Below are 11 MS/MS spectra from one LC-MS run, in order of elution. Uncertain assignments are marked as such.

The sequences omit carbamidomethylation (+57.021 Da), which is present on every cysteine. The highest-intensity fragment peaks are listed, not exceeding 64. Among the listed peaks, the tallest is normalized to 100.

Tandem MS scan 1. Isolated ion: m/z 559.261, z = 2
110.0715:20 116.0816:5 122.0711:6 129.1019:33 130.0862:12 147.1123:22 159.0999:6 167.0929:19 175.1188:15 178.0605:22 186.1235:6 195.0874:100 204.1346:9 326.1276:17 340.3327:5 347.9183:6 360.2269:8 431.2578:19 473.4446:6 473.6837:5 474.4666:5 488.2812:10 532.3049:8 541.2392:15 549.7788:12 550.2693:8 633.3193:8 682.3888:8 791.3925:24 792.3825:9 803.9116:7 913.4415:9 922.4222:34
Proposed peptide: GHMGTSDANVK selected as M+1
Reliability: 0.99
Peak identities: y1 at 147.11 | y3 at 360.23 | y4 at 431.26 | y6 at 633.32 | y8 at 791.39 | y9 at 922.42 | b2 at 195.09 | b3 at 326.13 | y1-H2O at 129.10 | y1-NH3 at 130.09 | a2 at 167.09 | Imm-H at 110.07

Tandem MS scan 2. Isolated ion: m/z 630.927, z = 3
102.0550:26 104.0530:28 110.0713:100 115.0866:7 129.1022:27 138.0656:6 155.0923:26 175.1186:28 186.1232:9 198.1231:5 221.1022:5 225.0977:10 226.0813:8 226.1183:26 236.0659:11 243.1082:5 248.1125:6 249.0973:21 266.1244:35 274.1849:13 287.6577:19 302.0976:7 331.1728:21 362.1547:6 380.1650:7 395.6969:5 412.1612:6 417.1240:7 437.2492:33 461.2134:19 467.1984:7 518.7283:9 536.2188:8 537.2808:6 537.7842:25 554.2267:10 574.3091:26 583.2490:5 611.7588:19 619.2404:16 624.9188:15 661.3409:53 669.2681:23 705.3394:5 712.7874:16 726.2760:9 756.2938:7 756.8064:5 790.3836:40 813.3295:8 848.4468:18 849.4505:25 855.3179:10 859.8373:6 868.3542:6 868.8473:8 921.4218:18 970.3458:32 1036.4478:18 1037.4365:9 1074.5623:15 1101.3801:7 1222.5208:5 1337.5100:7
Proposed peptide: HQNSSN[+0.9840]GEDMESHYVR
Reliability: 0.99
Peak identities: y1 at 175.12 | y2 at 274.18 | y3 at 437.25 | y4 at 574.31 | y4^2 at 287.66 | y5 at 661.34 | y5^2 at 331.17 | y6 at 790.38 | y6^2 at 395.70 | y7 at 921.42 | y7^2 at 461.21 | y8 at 1036.45 | y8^2 at 518.73 | y9^2 at 583.25 | y10 at 1222.52 | y10^2 at 611.76 | y12^2 at 712.79 | y13^2 at 756.29 | y14^2 at 813.33 | b2 at 266.12 | b3 at 380.17 | b4 at 467.20 | b5 at 554.23 | b7 at 726.28 | b8 at 855.32 | b9 at 970.35 | b10 at 1101.38 | y15-H2O^2 at 868.35 | y15-NH3^2 at 868.85 | b2-H2O at 248.11 | b2-NH3 at 249.10 | b3-H2O at 362.15 | b4-H2O^2 at 225.10 | b5-H2O at 536.22 | precursor-H2O^3 at 624.92 | internal-QN at 243.11 | internal-N[+0.9840]GE at 302.10 | internal-N[+0.9840]GED at 417.12 | Imm-E at 102.06 | Imm-M at 104.05 | Imm-H at 110.07

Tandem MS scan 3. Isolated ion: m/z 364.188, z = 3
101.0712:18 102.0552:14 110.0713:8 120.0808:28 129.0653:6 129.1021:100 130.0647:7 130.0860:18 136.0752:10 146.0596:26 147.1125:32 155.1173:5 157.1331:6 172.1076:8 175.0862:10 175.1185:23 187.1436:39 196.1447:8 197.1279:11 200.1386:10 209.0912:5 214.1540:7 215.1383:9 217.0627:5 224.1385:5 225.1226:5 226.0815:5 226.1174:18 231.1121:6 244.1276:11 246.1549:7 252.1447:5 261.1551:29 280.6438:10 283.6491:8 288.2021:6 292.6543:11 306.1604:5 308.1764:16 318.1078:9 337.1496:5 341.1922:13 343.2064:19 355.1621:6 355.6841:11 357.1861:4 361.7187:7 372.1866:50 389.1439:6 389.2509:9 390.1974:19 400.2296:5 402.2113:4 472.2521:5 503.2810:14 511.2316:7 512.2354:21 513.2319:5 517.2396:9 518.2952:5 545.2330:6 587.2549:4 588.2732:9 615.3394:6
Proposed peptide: AKW[+15.9949]DAIENK
Reliability: 0.90
Peak identities: y1 at 147.11 | y2 at 261.16 | y3 at 390.20 | y4 at 503.28 | y4^2 at 252.14 | b2 at 200.14 | b3 at 402.21 | b4 at 517.24 | b5 at 588.27 | y1-H2O at 129.10 | y1-NH3 at 130.09 | y2-NH3 at 244.13 | y3-H2O at 372.19 | internal-W[+15.9949]DA at 389.14 | Imm-E at 102.06

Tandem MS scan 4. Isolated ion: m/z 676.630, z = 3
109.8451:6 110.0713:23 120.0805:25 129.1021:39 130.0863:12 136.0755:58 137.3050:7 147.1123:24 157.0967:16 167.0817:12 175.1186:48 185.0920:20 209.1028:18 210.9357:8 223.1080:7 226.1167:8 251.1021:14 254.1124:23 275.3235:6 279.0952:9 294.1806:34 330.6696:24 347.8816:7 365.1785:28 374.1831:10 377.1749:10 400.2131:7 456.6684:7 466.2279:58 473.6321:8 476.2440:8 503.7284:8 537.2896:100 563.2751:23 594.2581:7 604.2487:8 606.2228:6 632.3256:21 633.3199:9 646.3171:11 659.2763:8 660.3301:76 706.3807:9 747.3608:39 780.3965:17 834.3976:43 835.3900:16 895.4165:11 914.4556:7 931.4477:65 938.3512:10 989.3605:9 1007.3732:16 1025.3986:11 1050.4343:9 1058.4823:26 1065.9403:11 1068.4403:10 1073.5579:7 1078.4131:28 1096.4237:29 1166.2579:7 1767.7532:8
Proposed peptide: YSFSHNDSSAPSSPSVSDR selected as M+1
Reliability: 0.99
Peak identities: y1 at 175.12 | y3 at 377.17 | y4 at 476.24 | y5 at 563.28 | y6 at 660.33 | y6^2 at 330.67 | y7 at 747.36 | y7^2 at 374.18 | y8 at 834.40 | y9 at 931.45 | y9^2 at 466.23 | b2 at 251.10 | b8 at 938.35 | b9 at 1025.40 | b10 at 1096.42 | y7-H2O^2 at 365.18 | b5-H2O at 604.25 | b9-H2O at 1007.37 | b10-H2O at 1078.41 | a2 at 223.11 | a10 at 1068.44 | internal-PS-CO at 157.10 | internal-PS-H2O at 167.08 | internal-PS at 185.09 | Imm-H at 110.07 | Imm-F at 120.08 | Imm-Y at 136.08

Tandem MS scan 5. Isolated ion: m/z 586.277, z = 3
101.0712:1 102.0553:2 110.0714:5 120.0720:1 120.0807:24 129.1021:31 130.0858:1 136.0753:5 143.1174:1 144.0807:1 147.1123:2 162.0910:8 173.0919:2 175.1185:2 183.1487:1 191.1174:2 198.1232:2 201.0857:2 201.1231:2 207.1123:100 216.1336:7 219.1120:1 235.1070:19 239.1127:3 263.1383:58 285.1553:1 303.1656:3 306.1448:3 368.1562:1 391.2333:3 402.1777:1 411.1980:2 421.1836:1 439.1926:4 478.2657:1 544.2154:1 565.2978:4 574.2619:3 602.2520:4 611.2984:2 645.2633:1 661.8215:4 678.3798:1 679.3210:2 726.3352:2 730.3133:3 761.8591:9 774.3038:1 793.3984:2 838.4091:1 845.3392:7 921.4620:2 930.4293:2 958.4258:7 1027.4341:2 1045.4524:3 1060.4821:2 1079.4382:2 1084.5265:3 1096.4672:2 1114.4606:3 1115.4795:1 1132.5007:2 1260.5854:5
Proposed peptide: SFAETHYQDLSSKPF
Reliability: 0.99
Peak identities: y2 at 263.14 | y3 at 391.23 | y4 at 478.27 | y5 at 565.30 | y6 at 678.38 | y7 at 793.40 | y8 at 921.46 | y9 at 1084.53 | y10^2 at 611.30 | y11^2 at 661.82 | y12^2 at 726.34 | y13^2 at 761.86 | b2 at 235.11 | b3 at 306.14 | b9 at 1079.44 | a2 at 207.11 | internal-AE-CO at 173.09 | internal-FA-CO at 191.12 | internal-SK-H2O at 198.12 | internal-AE at 201.09 | internal-LS at 201.12 | internal-SK at 216.13 | internal-FA at 219.11 | internal-TH at 239.11 | internal-SSK-H2O at 285.16 | internal-SSK at 303.17 | internal-ETH at 368.16 | internal-THY at 402.18 | internal-AETH at 439.19 | internal-HYQD at 544.22 | Imm-Q at 101.07 | Imm-E at 102.06 | Imm-H at 110.07 | Imm-F at 120.08 | Imm-Y at 136.08

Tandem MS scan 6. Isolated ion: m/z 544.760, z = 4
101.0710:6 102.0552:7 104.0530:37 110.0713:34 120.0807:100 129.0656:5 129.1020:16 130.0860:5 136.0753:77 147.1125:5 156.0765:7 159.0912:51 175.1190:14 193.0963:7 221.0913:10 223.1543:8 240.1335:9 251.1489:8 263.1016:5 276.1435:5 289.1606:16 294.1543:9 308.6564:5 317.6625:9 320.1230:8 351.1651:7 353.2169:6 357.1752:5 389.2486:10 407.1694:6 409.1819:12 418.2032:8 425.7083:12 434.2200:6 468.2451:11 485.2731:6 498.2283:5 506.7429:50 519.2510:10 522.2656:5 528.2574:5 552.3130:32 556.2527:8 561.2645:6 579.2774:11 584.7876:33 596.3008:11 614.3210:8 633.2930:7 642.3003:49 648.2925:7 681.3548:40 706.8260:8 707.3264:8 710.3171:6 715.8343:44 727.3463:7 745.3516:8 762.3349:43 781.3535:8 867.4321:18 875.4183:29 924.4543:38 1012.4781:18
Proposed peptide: EKIDQMFDGVHINETENR selected as M+1
Reliability: 0.99
Peak identities: y1 at 175.12 | y2 at 289.16 | y3 at 418.20 | y4 at 519.25 | y5 at 648.29 | y6 at 762.33 | y7 at 875.42 | y8 at 1012.48 | y8^2 at 506.74 | y10^2 at 584.79 | y11^2 at 642.30 | y12^2 at 715.83 | y13^2 at 781.35 | b6 at 745.35 | y8-NH3^2 at 498.23 | y11-H2O^2 at 633.29 | y12-H2O^2 at 706.83 | y12-NH3^2 at 707.33 | b2-H2O at 240.13 | b3-H2O at 353.22 | b4-H2O at 468.25 | b5-H2O at 596.30 | b6-H2O at 727.35 | a1 at 102.06 | internal-HI-CO at 223.15 | internal-HI at 251.15 | internal-FD at 263.10 | internal-GVH at 294.15 | internal-FDG at 320.12 | internal-IDQ at 357.18 | internal-DGVH at 409.18 | internal-KIDQ at 485.27 | Imm-Q at 101.07 | Imm-M at 104.05 | Imm-H at 110.07 | Imm-F at 120.08

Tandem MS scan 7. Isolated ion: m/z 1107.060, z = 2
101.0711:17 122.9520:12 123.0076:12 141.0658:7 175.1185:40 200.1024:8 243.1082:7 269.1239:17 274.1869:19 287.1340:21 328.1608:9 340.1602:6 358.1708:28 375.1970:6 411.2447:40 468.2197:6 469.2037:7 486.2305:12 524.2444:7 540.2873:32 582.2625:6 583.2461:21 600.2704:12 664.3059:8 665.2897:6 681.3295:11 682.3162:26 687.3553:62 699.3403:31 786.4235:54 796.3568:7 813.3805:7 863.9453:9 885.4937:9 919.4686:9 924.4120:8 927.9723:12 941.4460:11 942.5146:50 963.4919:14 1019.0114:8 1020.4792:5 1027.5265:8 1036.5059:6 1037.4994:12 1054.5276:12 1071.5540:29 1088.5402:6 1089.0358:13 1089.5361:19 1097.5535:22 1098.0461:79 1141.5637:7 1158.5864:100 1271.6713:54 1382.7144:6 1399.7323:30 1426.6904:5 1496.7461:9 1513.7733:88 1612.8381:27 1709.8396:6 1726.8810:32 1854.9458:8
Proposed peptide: GTQAQNVNQLSEGVVFEHVR selected as M+1
Reliability: 0.99
Peak identities: y1 at 175.12 | y2 at 274.19 | y3 at 411.24 | y4 at 540.29 | y5 at 687.36 | y6 at 786.42 | y7 at 885.49 | y8 at 942.51 | y9 at 1071.55 | y10 at 1158.59 | y11 at 1271.67 | y12 at 1399.73 | y13 at 1513.77 | y14 at 1612.84 | y15 at 1726.88 | y15^2 at 863.95 | y16 at 1854.95 | y16^2 at 927.97 | y17^2 at 963.49 | y18^2 at 1027.53 | b3 at 287.13 | b4 at 358.17 | b5 at 486.23 | b6 at 600.27 | b7 at 699.34 | b8 at 813.38 | b9 at 941.45 | b10 at 1054.53 | b11 at 1141.56 | b14 at 1426.69 | y12-NH3 at 1382.71 | y13-NH3 at 1496.75 | y16-NH3^2 at 919.47 | y18-NH3^2 at 1019.01 | b2-H2O at 141.07 | b3-H2O at 269.12 | b4-H2O at 340.16 | b5-H2O at 468.22 | b5-NH3 at 469.20 | b6-H2O at 582.26 | b6-NH3 at 583.25 | b7-H2O at 681.33 | b7-NH3 at 682.32 | b8-NH3 at 796.36 | b9-NH3 at 924.41 | b10-H2O at 1036.51 | b10-NH3 at 1037.50 | precursor-H2O^2 at 1097.55 | precursor-NH3^2 at 1098.05 | internal-QA at 200.10 | internal-QN at 243.11 | internal-QAQ at 328.16 | Imm-Q at 101.07

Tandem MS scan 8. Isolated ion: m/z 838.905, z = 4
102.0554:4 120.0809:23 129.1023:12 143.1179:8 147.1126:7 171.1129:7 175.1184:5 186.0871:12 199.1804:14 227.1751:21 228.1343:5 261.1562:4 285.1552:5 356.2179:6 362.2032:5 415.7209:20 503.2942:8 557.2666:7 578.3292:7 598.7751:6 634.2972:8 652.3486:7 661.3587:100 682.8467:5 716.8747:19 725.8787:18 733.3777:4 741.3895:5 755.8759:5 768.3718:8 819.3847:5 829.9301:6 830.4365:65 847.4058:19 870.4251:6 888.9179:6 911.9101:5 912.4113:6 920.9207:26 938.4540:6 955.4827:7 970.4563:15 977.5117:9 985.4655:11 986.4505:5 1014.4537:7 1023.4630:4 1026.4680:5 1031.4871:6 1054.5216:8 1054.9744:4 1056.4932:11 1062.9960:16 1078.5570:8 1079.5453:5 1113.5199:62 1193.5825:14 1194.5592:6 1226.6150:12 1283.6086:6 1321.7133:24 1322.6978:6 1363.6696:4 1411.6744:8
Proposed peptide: VLVHEYEDAGIGQVM[+15.9949]GTGDGIDTFPTENGGKK selected as M+2
Reliability: 0.99
Peak identities: y1 at 147.11 | y5 at 503.29 | y7 at 733.38 | y8 at 830.44 | y8^2 at 415.72 | y9 at 977.51 | y10 at 1078.56 | y11 at 1193.58 | y13 at 1363.67 | y15^2 at 768.37 | y17^2 at 847.41 | y18^2 at 920.92 | y19^2 at 970.46 | y21^2 at 1063.00 | b5 at 578.33 | b6 at 741.39 | b7 at 870.43 | b8 at 985.47 | b9 at 1056.49 | b10 at 1113.52 | b10^2 at 557.27 | b11 at 1226.62 | b12 at 1283.61 | b13 at 1411.67 | b14^2 at 755.88 | y1-H2O at 129.10 | y18-CH4SO^2 at 888.92 | y18-H2O^2 at 911.91 | y18-NH3^2 at 912.41 | y19-CH4SO^2 at 938.45 | b20-NH3^2 at 1014.45 | internal-GI-CO at 143.12 | internal-GI at 171.11 | internal-GQ at 186.09 | internal-QV at 228.13 | internal-GQV at 285.16 | Imm-E at 102.06 | Imm-F at 120.08

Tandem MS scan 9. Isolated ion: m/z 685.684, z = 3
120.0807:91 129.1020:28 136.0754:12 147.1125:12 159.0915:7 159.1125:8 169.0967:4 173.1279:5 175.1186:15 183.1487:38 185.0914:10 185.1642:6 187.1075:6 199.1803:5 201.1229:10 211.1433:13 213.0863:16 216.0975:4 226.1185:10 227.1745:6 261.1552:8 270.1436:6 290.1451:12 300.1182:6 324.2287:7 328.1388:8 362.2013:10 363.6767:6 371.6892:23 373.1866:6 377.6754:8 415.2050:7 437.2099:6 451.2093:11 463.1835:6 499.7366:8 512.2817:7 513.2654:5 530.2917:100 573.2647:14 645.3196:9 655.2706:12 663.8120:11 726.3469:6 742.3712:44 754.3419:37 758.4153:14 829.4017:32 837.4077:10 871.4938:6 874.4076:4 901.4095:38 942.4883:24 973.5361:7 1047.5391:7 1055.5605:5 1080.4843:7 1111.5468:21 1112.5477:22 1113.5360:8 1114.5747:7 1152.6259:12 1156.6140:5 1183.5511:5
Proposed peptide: KYSEM[+15.9949]VFPILSPDPATNK selected as M+2
Reliability: 0.99
Peak identities: y1 at 147.11 | y2 at 261.16 | y3 at 362.20 | y5 at 530.29 | y6 at 645.32 | y7 at 742.37 | y7^2 at 371.69 | y8 at 829.40 | y8^2 at 415.21 | y9 at 942.49 | y11 at 1152.63 | b5 at 655.27 | b5^2 at 328.14 | b6 at 754.34 | b6^2 at 377.68 | b7 at 901.41 | b7^2 at 451.21 | b8^2 at 499.74 | b9 at 1111.55 | y1-H2O at 129.10 | y5-H2O at 512.28 | y5-NH3 at 513.27 | b15-H2O^2 at 837.41 | a6 at 726.35 | internal-PA at 169.10 | internal-LS-CO at 173.13 | internal-PI-CO at 183.15 | internal-SP at 185.09 | internal-IL-CO at 199.18 | internal-LS at 201.12 | internal-PI at 211.14 | internal-PD at 213.09 | internal-TN at 216.10 | internal-IL at 227.17 | internal-PAT at 270.14 | internal-SPD at 300.12 | internal-PIL at 324.23 | internal-SEM[+15.9949]V at 463.18 | Imm-F at 120.08 | Imm-Y at 136.08 | b9 isotope at 1112.55

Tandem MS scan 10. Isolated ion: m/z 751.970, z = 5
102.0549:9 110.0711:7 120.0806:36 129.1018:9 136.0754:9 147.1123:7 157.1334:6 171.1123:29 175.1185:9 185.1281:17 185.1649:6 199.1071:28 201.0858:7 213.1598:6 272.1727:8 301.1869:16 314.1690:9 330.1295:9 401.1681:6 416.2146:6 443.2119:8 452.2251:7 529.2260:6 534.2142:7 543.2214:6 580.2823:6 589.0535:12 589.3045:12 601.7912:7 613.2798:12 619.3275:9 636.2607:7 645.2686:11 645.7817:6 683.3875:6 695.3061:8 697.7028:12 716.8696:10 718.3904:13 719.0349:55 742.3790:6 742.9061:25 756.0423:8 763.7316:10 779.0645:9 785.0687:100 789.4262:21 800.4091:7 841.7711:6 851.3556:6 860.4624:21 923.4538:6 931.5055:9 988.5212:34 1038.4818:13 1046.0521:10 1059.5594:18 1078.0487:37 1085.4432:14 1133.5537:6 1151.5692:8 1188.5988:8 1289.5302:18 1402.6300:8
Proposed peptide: SQHVQDSSSEFGLPTPMRPP[+15.9949]GAPALLDEQHLDGPK selected as M+1
Reliability: 0.40
Also possible: SQHVQDSSSEFGLPTPM[+15.9949]RPPGAPALLDEQHLDGPK selected as M+1 (confidence 0.40)
Peak identities for the leading candidate: y1 at 147.11 | y3 at 301.19 | y4 at 416.21 | y8 at 923.45 | y9 at 1038.48 | y10 at 1151.57 | y13^2 at 716.87 | y20^2 at 1078.05 | y20^3 at 719.03 | y22^3 at 785.07 | y24^3 at 841.77 | b4 at 452.23 | b5 at 580.28 | b6 at 695.31 | b10 at 1085.44 | b10^2 at 543.22 | b12 at 1289.53 | b12^2 at 645.27 | b13 at 1402.63 | y1-H2O at 129.10 | y10-H2O at 1133.55 | b8-H2O at 851.36 | b10-H2O^2 at 534.21 | b12-H2O^2 at 636.26 | internal-AL-CO at 157.13 | internal-GL at 171.11 | internal-AL at 185.13 | internal-PT at 199.11 | Imm-E at 102.05 | Imm-H at 110.07 | Imm-F at 120.08

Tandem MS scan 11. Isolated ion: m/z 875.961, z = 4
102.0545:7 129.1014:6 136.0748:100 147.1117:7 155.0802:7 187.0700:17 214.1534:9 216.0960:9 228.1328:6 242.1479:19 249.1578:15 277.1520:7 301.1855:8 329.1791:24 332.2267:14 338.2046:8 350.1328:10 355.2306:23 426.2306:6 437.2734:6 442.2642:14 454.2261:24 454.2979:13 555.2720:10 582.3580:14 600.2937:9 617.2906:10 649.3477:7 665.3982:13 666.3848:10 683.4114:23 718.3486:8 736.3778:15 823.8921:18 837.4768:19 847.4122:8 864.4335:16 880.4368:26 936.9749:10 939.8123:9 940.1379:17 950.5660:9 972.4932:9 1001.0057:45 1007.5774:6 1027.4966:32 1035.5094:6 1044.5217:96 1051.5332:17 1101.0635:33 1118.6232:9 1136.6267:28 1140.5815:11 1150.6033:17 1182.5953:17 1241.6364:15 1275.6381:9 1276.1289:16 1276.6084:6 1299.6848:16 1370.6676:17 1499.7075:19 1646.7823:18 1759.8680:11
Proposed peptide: QLLVQTPGLGEYISGAILFEETLYQSTTDGKK selected as M+1
Reliability: 0.99
Peak identities: y1 at 147.11 | y3 at 332.23 | y6 at 649.35 | y7 at 736.38 | y8 at 864.43 | y9 at 1027.50 | y10 at 1140.58 | y11 at 1241.64 | y12 at 1370.67 | y13 at 1499.71 | y14 at 1646.78 | y14^2 at 823.89 | y15 at 1759.87 | y15^2 at 880.44 | y16^2 at 936.97 | y17^2 at 972.49 | y18^2 at 1001.01 | y19^2 at 1044.52 | y20^2 at 1101.06 | y21^2 at 1182.60 | y23^2 at 1275.64 | y26^3 at 939.81 | b2 at 242.15 | b3 at 355.23 | b4 at 454.30 | b5 at 582.36 | b6 at 683.41 | b8 at 837.48 | b9 at 950.57 | b10 at 1007.58 | b11 at 1136.63 | b12 at 1299.68 | y1-H2O at 129.10 | y8-NH3 at 847.41 | y19-H2O^2 at 1035.51 | b3-NH3 at 338.20 | b4-NH3 at 437.27 | b6-H2O at 665.40 | b6-NH3 at 666.38 | b11-H2O at 1118.62 | a2 at 214.15 | internal-PG at 155.08 | internal-GE at 187.07 | internal-QS at 216.10 | internal-VQ at 228.13 | internal-YI-CO at 249.16 | internal-YI at 277.15 | internal-VQT at 329.18 | internal-GEY at 350.13 | internal-VQTP at 426.23 | internal-LVQT at 442.26 | internal-PGLGE at 454.23 | internal-PGLGEY at 617.29 | Imm-E at 102.05 | Imm-Y at 136.07 | y23^2 isotope at 1276.13

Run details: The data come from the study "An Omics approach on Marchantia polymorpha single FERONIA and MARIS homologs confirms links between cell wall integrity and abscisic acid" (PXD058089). The sample was obtained from Marchantia polymorpha. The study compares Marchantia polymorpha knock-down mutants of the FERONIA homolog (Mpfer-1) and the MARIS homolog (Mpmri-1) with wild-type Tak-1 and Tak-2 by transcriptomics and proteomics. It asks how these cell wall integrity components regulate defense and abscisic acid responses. Sample details: run type: fraction series; material: thallus with rhizoids; pooled conditions: Tak-1, Tak-2, Mpfer-1, Mpmri-1; extract: strong cation exchange fractionation; fraction: SCX fraction 8. Proteolytic enzyme: trypsin. MS/MS on Q Exactive Plus, fragmentation by HCD.